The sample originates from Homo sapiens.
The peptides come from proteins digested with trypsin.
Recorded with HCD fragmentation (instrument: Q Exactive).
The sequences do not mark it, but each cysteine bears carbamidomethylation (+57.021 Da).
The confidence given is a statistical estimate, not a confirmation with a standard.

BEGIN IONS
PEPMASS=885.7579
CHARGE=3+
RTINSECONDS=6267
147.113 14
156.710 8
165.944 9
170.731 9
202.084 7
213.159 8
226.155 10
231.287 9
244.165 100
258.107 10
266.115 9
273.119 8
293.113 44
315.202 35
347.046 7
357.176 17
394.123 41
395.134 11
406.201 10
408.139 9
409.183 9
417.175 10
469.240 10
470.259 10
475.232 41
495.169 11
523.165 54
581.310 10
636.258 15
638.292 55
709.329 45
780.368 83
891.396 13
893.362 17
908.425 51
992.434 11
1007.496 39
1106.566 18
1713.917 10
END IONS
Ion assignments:
147.113,y1
244.165,y2
315.202,y3
475.232,y4
638.292,y5
709.329,y6
780.368,y7
908.425,y8
1007.496,y9
1106.566,y10
394.123,b3
523.165,b4
226.155,y2-H2O
891.396,y8-NH3
495.169,a4
202.084,internal GSG
213.159,internal VI
258.107,internal QE
273.119,internal GSGA
293.113,internal YE
357.176,internal QEV
395.134,internal AYC
408.139,internal DYE
470.259,internal LQEV
Possible sequences:
* DDYELQEVIGSGATAVVQAAYCAPK (confidence 99%)
Modifications: only the fixed ones
Precursor mass error: -0.6 ppm
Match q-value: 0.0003
Neutral mass: 2654.252 Da
Residues the ladder does not order: D1-Y3, L5-A15